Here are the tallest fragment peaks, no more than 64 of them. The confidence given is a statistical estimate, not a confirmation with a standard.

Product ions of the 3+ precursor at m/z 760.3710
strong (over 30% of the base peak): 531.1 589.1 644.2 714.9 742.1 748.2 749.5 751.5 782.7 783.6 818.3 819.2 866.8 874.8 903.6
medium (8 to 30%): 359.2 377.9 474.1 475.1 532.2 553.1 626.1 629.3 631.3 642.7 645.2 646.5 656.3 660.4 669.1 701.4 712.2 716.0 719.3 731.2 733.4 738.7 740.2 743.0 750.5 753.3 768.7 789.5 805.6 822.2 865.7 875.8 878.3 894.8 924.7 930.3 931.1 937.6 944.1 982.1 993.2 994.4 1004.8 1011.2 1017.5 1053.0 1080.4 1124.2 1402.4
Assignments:
m/z 359.2: y3 +IAR
m/z 474.1: y4 +D
m/z 531.1: y5 +G
m/z 644.2: y6 +I
m/z 878.3: y8 +YA
m/z 660.4: y11++ +YYD
m/z 866.8: y15++
m/z 731.2: b7
m/z 701.4: b12++
m/z 782.7: b13++ +Y
m/z 818.3: b14++ +A
m/z 874.8: b15++ +I
m/z 903.6: b16++ +G
m/z 1017.5: b18++ +DI
m/z 1053.0: b19++ +A
m/z 553.1: b10-H2O++
m/z 532.2: y5 isotope
m/z 645.2: y6 isotope
Shortlist:
- FPSSQALQTYYDYAIGDIAR	0.98
Modified residues: none
Chemical formula: C104H151N25O33
Theoretical neutral mass: 2278.0906 Da
Cleavages seen: 11 of 19
From protein: Stress-response A/B barrel domain-containing protein (KP509_23G031100, A0A8T2RYE6)
Protein positions: 109-128
Taxon: Ceratopteris richardii

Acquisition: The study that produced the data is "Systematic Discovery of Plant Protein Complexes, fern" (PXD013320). The sample was taken from Ceratopteris richardii. Recorded for this sample: run type: fraction series; material: frond extract; extract: native extract, size exclusion chromatography. Protein cleavage by trypsin. Tandem mass spectra were obtained on Orbitrap Fusion. Fragment m/z values are accurate only to about 0.5.